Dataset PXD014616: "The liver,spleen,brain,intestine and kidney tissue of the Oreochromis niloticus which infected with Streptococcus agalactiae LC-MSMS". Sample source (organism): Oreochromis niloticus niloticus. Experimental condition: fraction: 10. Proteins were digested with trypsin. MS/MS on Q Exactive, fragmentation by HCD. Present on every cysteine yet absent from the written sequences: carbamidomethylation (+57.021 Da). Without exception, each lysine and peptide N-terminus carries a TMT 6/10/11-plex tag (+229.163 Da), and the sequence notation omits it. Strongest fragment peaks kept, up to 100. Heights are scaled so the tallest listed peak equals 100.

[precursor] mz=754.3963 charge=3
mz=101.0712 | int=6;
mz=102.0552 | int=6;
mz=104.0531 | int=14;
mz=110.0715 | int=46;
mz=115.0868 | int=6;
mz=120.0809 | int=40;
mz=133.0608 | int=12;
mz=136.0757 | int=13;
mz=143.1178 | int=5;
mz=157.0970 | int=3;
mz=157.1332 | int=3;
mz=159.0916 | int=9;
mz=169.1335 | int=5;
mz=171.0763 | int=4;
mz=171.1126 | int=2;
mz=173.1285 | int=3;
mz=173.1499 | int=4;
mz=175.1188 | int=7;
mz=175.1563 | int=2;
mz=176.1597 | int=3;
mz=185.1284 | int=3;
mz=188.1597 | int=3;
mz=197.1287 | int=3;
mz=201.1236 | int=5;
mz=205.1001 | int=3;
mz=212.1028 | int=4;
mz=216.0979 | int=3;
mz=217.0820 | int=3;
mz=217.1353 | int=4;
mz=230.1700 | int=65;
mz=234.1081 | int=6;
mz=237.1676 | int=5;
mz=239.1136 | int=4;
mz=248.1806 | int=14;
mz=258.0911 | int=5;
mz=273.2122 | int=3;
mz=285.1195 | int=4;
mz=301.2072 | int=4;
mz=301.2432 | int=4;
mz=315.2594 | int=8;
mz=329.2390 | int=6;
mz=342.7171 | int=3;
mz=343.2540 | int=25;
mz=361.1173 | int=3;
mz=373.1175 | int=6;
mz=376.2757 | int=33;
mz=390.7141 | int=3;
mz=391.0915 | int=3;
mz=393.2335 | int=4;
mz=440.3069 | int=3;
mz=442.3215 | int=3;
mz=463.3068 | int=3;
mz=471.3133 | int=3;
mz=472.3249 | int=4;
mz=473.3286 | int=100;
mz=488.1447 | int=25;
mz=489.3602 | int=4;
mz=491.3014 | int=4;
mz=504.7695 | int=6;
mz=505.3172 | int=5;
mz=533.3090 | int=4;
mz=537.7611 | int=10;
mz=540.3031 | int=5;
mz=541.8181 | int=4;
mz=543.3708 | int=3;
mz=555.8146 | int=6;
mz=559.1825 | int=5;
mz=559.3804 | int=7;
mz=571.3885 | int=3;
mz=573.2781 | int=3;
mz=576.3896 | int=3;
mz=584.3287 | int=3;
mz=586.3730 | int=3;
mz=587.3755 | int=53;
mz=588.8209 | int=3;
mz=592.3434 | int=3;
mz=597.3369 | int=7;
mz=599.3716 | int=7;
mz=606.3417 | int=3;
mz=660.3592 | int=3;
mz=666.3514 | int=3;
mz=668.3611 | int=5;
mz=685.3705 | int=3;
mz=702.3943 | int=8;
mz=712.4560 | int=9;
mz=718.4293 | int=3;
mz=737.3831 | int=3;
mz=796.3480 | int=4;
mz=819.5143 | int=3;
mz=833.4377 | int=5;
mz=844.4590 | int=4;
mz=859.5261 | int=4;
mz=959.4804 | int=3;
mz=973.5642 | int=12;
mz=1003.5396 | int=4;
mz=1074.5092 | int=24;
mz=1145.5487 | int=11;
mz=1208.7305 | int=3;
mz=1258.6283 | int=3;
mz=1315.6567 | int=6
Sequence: LPFPCDDALGLMNDPK
Probability: 99%
Modified residues: only the fixed ones; Molecular formula: C95[13C]8H163N21[15N]2O29S2; Calculated mass: 2260.1638 Da; Intensity explained: 57%; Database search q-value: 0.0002; Residues whose order the peaks leave open: P4-C5, N13-D14
Assigned peaks:
y1: 376.2757
y2: 473.3286
y2^2+: 237.1676
y4: 702.3943
y5: 833.4377
y7: 1003.5396
b1: 343.2540
b2: 440.3069
b3: 587.3755
b5: 844.4590
b6: 959.4804
b7: 1074.5092
b8: 1145.5487
b9: 1258.6283
b10: 1315.6567
y4-NH3: 685.3705
a1: 315.2594
a3: 559.3804
int LG-CO: 143.1178
int AL-CO: 157.1332
int LG: 171.1126
int AL: 185.1284
int PC: 258.0911
int MND: 361.1173
int PCD: 373.1175
int CDD: 391.0915
int PCDD: 488.1447
int PCDDA: 559.1825
imm M: 104.0531
imm F: 120.0809
tag ion: 230.1700